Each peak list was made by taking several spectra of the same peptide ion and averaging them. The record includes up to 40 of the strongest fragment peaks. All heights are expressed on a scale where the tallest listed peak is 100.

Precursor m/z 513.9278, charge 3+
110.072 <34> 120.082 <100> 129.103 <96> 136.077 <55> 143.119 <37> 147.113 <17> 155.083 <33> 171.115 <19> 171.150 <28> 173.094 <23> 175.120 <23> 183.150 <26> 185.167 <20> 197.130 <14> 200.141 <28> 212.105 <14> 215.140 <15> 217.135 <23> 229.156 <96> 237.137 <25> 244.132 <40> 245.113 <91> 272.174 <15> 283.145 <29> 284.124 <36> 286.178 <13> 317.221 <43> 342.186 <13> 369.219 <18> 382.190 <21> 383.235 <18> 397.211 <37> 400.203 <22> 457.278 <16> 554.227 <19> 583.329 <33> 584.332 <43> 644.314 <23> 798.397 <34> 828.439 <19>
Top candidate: YFNELEAENIKGL (prob. 60%)
Labelled peaks:
110.072 <34> [n/a] 120.082 <100> [imm F] 129.103 <96> [n/a] 136.077 <55> [imm Y] 143.119 <37> [n/a] 147.113 <17> [n/a] 155.083 <33> [n/a] 171.115 <19> [y2-H2O] 171.150 <28> [n/a] 173.094 <23> [n/a] 175.120 <23> [n/a] 183.150 <26> [n/a] 185.167 <20> [n/a] 197.130 <14> [n/a] 200.141 <28> [n/a] 212.105 <14> [n/a] 215.140 <15> [n/a] 217.135 <23> [n/a] 229.156 <96> [n/a] 237.137 <25> [n/a] 244.132 <40> [n/a] 245.113 <91> [n/a] 272.174 <15> [n/a] 283.145 <29> [a2] 284.124 <36> [n/a] 286.178 <13> [n/a] 317.221 <43> [y3] 342.186 <13> [n/a] 369.219 <18> [n/a] 382.190 <21> [n/a] 383.235 <18> [n/a] 397.211 <37> [n/a] 400.203 <22> [n/a] 457.278 <16> [n/a] 554.227 <19> [b4] 583.329 <33> [n/a] 584.332 <43> [n/a] 644.314 <23> [n/a] 798.397 <34> [n/a] 828.439 <19> [n/a]

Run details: The sample was taken from Escherichia coli. The data were collected using HCD fragmentation.